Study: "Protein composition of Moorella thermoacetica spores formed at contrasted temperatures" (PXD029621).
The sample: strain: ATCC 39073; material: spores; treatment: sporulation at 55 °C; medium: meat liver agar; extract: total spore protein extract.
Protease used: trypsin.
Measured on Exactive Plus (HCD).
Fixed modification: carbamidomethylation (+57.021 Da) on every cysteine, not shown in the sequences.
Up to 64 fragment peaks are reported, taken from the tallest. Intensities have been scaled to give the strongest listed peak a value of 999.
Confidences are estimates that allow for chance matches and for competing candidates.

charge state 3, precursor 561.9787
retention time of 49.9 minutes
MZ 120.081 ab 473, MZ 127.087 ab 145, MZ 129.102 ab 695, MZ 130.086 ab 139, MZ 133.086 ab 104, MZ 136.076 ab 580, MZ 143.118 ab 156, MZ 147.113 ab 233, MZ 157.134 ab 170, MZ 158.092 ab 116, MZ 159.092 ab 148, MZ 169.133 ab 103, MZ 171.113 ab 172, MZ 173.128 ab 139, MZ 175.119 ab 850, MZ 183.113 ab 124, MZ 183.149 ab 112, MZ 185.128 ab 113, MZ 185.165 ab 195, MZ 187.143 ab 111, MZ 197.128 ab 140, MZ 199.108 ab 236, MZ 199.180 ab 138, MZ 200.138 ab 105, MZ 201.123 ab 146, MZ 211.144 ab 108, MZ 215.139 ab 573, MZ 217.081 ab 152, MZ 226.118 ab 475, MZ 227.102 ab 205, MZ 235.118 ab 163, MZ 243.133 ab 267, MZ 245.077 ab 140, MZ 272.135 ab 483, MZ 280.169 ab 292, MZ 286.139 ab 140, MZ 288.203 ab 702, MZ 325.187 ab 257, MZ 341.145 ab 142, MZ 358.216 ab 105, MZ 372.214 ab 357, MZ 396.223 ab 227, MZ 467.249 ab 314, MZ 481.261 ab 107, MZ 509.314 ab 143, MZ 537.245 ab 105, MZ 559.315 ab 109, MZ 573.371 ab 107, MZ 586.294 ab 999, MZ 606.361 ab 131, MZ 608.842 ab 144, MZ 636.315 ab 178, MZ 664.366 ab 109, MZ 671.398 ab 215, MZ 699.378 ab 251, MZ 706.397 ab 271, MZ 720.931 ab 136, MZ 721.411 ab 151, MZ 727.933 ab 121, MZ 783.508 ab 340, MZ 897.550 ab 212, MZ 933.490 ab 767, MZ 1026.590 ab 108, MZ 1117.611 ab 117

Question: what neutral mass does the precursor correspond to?
Evaluating 3 × (m/z − 1.00728) gives 1682.914 Da.

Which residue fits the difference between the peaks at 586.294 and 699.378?
Observed difference: 113.084. Matching residue: leucine or isoleucine (L/I). Residue mass: 113.084.

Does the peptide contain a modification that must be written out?
None.

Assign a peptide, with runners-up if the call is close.
1. IEPQVALPHLPENAR (99%)

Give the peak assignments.
y1-NH3 158.09
y1 175.12
a2 215.14
b2 243.13
int PQV 325.19
int PEN 341.15
int PQVA 396.22
y8^2+ 467.25
y5 586.29
int PQVALP 606.36
y11^2+ 608.84
y6 699.38
y8 933.49
y10 1117.61